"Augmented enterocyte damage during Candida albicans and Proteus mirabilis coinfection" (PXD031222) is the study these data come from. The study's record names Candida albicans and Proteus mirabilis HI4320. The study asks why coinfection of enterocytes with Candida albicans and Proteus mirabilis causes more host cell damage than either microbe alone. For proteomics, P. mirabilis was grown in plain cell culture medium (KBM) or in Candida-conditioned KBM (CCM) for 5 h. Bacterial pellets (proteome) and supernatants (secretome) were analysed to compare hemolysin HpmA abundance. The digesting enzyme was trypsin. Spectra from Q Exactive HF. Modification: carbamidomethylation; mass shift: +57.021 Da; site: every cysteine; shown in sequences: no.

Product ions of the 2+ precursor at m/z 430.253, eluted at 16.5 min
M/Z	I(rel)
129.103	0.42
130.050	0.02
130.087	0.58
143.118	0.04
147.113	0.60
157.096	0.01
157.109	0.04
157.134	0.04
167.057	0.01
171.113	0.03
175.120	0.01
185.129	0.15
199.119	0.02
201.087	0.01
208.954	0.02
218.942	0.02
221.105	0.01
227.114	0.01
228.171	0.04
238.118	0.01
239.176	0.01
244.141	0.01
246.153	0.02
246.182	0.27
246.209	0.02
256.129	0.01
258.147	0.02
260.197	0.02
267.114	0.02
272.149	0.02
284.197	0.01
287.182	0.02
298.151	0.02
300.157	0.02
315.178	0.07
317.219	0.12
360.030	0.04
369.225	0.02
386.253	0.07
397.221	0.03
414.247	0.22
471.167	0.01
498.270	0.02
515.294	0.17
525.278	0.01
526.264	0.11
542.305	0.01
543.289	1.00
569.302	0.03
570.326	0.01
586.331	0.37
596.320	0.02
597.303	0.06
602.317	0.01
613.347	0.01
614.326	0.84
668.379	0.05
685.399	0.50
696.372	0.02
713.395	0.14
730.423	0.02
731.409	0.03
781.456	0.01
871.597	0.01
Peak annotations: 147.113 is y1, 246.182 is y2, 317.219 is y3, 244.141 is b2, 315.178 is b3, 414.247 is b4, 543.289 is b5, 272.149 is b5^2, 614.326 is b6, 713.395 is b7, 129.103 is y1-H2O, 130.087 is y1-NH3, 228.171 is y2-H2O, 227.114 is b2-NH3, 298.151 is b3-NH3, 397.221 is b4-NH3, 525.278 is b5-H2O, 526.264 is b5-NH3, 596.320 is b6-H2O, 597.303 is b6-NH3, 696.372 is b7-NH3, 287.182 is a3, 386.253 is a4, 515.294 is a5, 586.331 is a6, 685.399 is a7, 143.118 is int AV-CO, 171.113 is int AV, 201.087 is int EA, 258.147 is int SAV, 300.157 is int AVE
Best candidate: RSAVEAVK
Estimated probability: 0.99
PTMs: none
Formula: C36H66N12O12
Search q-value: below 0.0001
Measured neutral mass: 858.491 Da
Residues the ladder does not order: R1-S2